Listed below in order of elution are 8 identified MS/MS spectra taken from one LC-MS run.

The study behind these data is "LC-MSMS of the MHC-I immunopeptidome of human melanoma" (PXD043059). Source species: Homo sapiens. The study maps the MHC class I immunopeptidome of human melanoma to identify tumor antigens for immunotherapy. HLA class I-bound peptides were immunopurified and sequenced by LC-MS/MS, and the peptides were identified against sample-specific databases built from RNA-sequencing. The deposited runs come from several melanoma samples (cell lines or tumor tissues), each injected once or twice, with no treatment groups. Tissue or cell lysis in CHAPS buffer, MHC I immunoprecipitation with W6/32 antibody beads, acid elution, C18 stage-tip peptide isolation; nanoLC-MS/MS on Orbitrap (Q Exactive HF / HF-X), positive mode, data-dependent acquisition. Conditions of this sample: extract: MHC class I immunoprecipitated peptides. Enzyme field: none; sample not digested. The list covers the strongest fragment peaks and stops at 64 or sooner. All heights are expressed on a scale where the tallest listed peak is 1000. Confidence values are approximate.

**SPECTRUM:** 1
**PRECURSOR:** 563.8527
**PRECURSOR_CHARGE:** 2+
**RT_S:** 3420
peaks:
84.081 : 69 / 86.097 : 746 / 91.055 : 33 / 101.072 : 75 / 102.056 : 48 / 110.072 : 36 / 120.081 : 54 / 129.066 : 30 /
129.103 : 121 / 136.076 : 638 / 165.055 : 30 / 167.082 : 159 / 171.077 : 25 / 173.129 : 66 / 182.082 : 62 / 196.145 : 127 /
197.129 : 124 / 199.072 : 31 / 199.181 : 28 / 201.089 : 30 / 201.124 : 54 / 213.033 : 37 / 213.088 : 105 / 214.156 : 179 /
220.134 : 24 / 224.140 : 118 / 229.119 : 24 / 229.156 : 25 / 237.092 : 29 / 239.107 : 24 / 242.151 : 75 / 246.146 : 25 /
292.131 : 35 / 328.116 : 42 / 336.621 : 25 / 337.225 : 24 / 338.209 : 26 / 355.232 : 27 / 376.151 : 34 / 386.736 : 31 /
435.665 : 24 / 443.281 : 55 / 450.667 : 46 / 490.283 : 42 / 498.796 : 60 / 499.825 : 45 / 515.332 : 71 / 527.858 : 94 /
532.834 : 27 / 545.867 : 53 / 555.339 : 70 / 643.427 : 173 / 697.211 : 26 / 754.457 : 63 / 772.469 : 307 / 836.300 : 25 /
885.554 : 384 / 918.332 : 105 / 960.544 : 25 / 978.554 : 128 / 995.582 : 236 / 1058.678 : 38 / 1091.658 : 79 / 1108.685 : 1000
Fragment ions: 84.081 immonium K-NH3 | 86.097 immonium L/I | 101.072 a1 | 102.056 immonium E | 214.156 a2 | 224.140 b2-H2O | 229.119 y2-NH3 | 242.151 b2 | 246.146 y2 | 337.225 b3-H2O | 338.209 b3-NH3 | 355.232 b3 | 386.736 y6++ | 443.281 y7++ | 499.825 y8++ | 515.332 y4 | 555.339 p-NH3++ | 643.427 y5 | 754.457 y6-H2O | 772.469 y6 | 885.554 y7
Candidate: QLIEKRLNL
ID confidence: confident

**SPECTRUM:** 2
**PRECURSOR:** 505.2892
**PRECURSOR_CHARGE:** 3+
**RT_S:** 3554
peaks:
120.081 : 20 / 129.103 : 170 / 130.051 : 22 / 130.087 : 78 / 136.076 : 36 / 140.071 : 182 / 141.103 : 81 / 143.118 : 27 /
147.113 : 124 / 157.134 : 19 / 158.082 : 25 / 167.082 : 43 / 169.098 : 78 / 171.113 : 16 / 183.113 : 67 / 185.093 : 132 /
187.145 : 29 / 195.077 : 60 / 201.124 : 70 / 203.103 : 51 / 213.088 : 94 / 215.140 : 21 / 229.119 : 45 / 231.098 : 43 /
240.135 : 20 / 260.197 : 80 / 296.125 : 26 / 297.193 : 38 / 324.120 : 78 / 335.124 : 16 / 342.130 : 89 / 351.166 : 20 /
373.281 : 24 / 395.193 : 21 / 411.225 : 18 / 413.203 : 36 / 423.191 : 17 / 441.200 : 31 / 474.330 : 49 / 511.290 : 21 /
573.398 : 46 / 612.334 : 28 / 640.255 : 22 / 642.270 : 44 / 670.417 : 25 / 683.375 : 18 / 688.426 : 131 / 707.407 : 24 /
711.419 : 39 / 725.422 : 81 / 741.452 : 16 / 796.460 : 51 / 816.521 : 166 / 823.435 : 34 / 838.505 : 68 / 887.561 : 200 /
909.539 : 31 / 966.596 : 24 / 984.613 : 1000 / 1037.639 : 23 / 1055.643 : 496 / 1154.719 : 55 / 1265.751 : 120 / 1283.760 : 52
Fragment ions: 129.103 y1-H2O | 130.087 y1-NH3 | 141.103 int(AP-CO) | 143.118 int(VA-CO) | 147.113 y1 | 169.098 int(AP) | 171.113 int(VA) | 183.113 int(VT-H2O) | 187.145 y3++ | 201.124 int(VT) | 203.103 a2 | 213.088 b2-H2O | 215.140 int(TL) | 229.119 int(EV) | 231.098 b2 | 240.135 int(APA) | 260.197 y2 | 297.193 int(PAK) | 342.130 b3-H2O | 373.281 y3 | 441.200 b4-H2O | 474.330 y4 | 511.290 int(PAKDV) | 573.398 y5 | 612.334 int(PAKDVT) | 670.417 y6-H2O | 688.426 y6 | 816.521 y7 | 887.561 y8 | 966.596 y9-H2O | 984.613 y9 | 1037.639 y10-H2O | 1055.643 y10 | 1154.719 y11 | 1265.751 y12-H2O | 1283.760 y12
Candidate: ETEVAPAKDVTLLK
ID confidence: confident

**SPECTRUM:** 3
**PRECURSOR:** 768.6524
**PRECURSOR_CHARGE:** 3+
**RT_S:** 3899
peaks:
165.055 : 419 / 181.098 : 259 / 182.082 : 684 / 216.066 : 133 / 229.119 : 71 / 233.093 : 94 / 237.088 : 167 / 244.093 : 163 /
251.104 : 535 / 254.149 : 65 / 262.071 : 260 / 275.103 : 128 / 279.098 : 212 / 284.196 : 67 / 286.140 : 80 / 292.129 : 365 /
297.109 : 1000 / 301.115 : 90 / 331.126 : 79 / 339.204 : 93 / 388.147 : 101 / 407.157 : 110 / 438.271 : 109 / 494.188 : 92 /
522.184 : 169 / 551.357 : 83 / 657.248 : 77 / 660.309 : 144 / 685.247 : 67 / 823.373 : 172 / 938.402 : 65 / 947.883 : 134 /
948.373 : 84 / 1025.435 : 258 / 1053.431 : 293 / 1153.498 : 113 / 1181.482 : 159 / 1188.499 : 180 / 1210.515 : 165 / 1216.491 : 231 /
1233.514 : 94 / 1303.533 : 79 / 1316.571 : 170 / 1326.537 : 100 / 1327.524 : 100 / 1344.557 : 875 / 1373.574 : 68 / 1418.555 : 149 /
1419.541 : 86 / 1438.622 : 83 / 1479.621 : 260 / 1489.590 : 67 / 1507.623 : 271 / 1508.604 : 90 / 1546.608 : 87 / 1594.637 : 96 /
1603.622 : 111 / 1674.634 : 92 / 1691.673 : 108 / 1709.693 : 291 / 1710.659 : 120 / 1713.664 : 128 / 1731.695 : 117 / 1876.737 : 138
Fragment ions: 182.082 y1 | 229.119 int(ID) | 233.093 int(YS-H2O) | 244.093 int(QD) | 251.104 int(YS) | 275.103 b2-NH3 | 279.098 y2-H2O | 286.140 int(GID) | 292.129 b2 | 297.109 y2 | 301.115 int(DQG) | 331.126 int(SDQ) | 388.147 int(SDQG) | 407.157 b3 | 494.188 a4 | 522.184 b4 | 660.309 int(PRDYQ) | 685.247 b5 | 823.373 int(PRDYQY) | 938.402 b7 | 947.883 b15++ | 1025.435 a8 | 1053.431 b8 | 1188.499 a9 | 1216.491 b9 | 1233.514 y10-H2O | 1326.537 b10-H2O | 1327.524 b10-NH3 | 1344.557 b10 | 1479.621 a11 | 1507.623 b11 | 1594.637 b12 | 1691.673 b13-H2O | 1709.693 b13 | 1876.737 b15-H2O
Candidate: YQDDYPRDYQYSDQGIDY
ID confidence: confident

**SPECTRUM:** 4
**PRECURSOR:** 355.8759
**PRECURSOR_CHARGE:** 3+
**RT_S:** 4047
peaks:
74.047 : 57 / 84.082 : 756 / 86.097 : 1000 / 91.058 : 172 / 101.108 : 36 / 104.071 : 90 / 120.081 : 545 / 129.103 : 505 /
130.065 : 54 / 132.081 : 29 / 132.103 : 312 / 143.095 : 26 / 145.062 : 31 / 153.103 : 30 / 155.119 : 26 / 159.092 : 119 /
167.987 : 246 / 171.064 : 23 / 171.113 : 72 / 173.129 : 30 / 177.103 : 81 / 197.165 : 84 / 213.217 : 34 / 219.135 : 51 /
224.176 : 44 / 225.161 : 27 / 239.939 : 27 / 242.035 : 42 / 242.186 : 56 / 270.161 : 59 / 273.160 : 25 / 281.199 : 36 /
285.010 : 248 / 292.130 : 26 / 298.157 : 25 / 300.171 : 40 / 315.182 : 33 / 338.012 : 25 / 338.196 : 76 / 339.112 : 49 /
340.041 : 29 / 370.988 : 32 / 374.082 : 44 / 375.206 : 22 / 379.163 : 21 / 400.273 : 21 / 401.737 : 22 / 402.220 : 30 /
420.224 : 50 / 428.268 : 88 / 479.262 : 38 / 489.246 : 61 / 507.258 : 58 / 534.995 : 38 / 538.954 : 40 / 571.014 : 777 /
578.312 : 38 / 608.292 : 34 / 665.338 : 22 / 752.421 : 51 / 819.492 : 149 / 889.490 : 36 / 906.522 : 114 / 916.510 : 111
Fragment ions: 84.082 immonium K-NH3 | 86.097 immonium L/I | 101.108 a1 | 120.081 immonium F | 132.103 y1 | 159.092 immonium W | 219.135 y2 | 224.176 b2-H2O | 225.161 b2-NH3 | 242.186 b2 | 292.130 int(SGF) | 379.163 int(SGFS) | 400.273 a3 | 420.224 int(KSGF) | 428.268 b3 | 916.510 b8-H2O
Candidate: KLWKSGFSL
ID confidence: fairly confident

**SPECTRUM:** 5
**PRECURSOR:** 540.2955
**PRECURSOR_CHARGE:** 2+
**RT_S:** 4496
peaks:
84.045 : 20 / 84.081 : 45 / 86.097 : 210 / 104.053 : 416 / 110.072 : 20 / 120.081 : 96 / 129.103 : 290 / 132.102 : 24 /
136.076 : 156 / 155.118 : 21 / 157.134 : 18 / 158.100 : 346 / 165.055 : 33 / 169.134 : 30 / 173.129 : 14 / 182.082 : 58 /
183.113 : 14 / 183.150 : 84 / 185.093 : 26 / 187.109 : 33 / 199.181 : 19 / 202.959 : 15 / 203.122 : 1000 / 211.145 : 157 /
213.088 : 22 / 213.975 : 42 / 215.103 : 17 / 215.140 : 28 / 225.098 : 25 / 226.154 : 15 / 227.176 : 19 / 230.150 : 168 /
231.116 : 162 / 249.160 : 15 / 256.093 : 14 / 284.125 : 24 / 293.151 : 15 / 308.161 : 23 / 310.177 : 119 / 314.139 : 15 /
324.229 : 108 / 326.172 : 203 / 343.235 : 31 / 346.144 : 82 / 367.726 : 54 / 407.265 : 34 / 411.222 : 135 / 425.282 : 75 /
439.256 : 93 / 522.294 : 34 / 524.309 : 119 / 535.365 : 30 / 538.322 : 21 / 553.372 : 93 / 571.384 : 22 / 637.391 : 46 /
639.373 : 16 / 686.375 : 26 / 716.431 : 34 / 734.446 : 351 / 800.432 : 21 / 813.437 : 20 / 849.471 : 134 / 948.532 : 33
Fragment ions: 84.081 immonium K-NH3 | 86.097 immonium L/I | 104.053 immonium M | 136.076 immonium Y | 182.082 y1 | 183.150 int(PL-CO) | 185.093 int(DP-CO) | 187.109 int(VD-CO) | 199.181 int(LL-CO) | 203.122 a2 | 211.145 int(PL) | 213.088 int(DP) | 215.103 int(VD) | 215.140 int(LT) | 227.176 int(LL) | 230.150 int(TK) | 231.116 b2 | 293.151 y2-NH3 | 310.177 y2 | 324.229 int(PLL) | 326.172 int(DPL) | 343.235 int(LTK) | 346.144 b3 | 367.726 y6++ | 411.222 y3 | 439.256 int(DPLL) | 524.309 y4 | 553.372 int(PLLTK) | 637.391 y5 | 716.431 y6-H2O | 734.446 y6 | 849.471 y7 | 948.532 y8
Candidate: MVDPLLTKY
ID confidence: confident

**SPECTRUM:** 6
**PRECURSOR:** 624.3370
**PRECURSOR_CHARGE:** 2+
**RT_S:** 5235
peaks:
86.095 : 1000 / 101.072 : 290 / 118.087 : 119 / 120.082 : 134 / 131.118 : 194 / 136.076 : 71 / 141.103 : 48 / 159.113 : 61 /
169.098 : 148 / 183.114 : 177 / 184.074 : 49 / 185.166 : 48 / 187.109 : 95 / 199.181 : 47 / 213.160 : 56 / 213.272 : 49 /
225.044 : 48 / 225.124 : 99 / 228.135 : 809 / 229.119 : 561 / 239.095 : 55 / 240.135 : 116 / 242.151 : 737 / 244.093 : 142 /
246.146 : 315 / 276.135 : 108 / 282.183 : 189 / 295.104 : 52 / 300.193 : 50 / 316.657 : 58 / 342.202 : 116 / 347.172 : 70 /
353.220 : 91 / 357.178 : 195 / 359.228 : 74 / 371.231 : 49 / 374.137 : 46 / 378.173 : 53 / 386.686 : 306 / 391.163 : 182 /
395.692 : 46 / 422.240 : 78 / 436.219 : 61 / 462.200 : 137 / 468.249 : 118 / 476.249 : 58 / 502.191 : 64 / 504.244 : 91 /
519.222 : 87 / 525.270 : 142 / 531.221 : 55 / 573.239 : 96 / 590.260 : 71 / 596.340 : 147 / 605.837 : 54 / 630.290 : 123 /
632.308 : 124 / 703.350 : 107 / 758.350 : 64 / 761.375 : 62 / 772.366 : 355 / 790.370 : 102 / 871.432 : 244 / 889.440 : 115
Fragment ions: 86.095 immonium L/I | 101.072 immonium Q | 118.087 y1 | 120.082 immonium F | 159.113 int(SV-CO) | 169.098 int(SV-H2O) | 185.166 int(VL-CO) | 187.109 int(SV) | 213.160 int(VL) | 225.124 b2-NH3 | 228.135 y2-H2O | 229.119 y2-NH3 | 242.151 b2 | 244.093 int(QD) | 246.146 y2 | 276.135 int(FQ) | 282.183 int(SVL-H2O) | 300.193 int(SVL) | 342.202 y3-NH3 | 347.172 int(FQA) | 357.178 b3 | 359.228 y3 | 371.231 int(ASVL) | 391.163 int(QDF) | 462.200 int(DFQA) | 476.249 a4 | 504.244 b4 | 519.222 int(QDFQ) | 632.308 b5 | 703.350 b6 | 772.366 b7-H2O | 790.370 b7 | 871.432 b8-H2O | 889.440 b8
Candidate: IQDFQASVLQV
ID confidence: confident

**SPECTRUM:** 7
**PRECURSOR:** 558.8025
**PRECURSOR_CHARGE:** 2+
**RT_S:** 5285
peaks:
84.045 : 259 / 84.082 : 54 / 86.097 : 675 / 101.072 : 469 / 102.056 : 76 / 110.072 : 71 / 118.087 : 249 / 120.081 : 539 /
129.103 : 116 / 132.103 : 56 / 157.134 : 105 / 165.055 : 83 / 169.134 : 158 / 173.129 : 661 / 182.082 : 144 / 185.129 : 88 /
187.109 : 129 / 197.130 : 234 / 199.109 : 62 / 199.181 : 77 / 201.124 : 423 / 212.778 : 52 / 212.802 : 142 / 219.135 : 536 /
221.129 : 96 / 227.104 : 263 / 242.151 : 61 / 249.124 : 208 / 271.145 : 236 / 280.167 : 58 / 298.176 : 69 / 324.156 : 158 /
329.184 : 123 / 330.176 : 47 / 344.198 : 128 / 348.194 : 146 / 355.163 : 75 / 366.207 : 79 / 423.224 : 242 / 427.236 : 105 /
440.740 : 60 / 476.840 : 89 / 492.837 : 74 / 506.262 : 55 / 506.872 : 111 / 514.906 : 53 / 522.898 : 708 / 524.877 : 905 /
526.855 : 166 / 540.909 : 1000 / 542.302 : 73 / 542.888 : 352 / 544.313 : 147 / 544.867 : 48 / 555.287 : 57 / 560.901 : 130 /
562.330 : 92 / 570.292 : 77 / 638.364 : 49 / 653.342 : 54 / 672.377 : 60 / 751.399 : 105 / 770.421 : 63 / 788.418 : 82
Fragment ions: 84.045 immonium E-H2O | 86.097 immonium L/I | 101.072 immonium Q | 102.056 immonium E | 118.087 y1 | 120.081 immonium F | 173.129 a2 | 201.124 b2 | 219.135 y2 | 324.156 int(PEP) | 329.184 b3 | 344.198 int(PVF) | 348.194 y3-H2O | 355.163 int(QPE) | 366.207 y3 | 423.224 int(PEPV) | 544.313 y5-H2O | 555.287 b5 | 562.330 y5 | 570.292 int(PEPVF) | 751.399 b7 | 770.421 y7-H2O | 788.418 y7
Candidate: SLQPEPVFTV
ID confidence: confident

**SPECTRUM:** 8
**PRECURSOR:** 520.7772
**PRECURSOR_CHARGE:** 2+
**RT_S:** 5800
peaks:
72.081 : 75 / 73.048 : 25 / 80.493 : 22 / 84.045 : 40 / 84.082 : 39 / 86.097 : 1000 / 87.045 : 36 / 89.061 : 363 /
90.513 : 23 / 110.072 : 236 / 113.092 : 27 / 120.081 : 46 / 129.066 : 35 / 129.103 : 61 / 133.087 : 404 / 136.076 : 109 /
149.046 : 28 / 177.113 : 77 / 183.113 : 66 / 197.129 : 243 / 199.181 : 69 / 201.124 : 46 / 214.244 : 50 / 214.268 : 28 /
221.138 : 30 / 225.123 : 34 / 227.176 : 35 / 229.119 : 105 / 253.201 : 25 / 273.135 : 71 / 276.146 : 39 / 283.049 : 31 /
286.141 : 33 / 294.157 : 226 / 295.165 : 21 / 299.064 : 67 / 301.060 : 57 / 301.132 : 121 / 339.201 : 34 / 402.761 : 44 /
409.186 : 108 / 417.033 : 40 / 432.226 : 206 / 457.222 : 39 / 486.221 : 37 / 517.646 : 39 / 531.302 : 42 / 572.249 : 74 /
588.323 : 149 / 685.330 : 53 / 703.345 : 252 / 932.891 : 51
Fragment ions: 72.081 immonium V | 84.045 a1 | 86.097 immonium L/I | 110.072 immonium H | 136.076 immonium Y | 197.129 a2 | 199.181 int(IL-CO) | 201.124 int(LD-CO) | 225.123 b2 | 227.176 int(IL) | 229.119 int(LD) | 273.135 int(HY-CO) | 286.141 int(LDG) | 294.157 int(GVH) | 295.165 y2 | 301.132 int(HY) | 409.186 int(DGVH) | 432.226 y3 | 457.222 int(GVHY) | 531.302 y4 | 588.323 y5 | 685.330 y6-H2O | 703.345 y6
Candidate: (-17.03)-QILDGVHYL
ID confidence: confident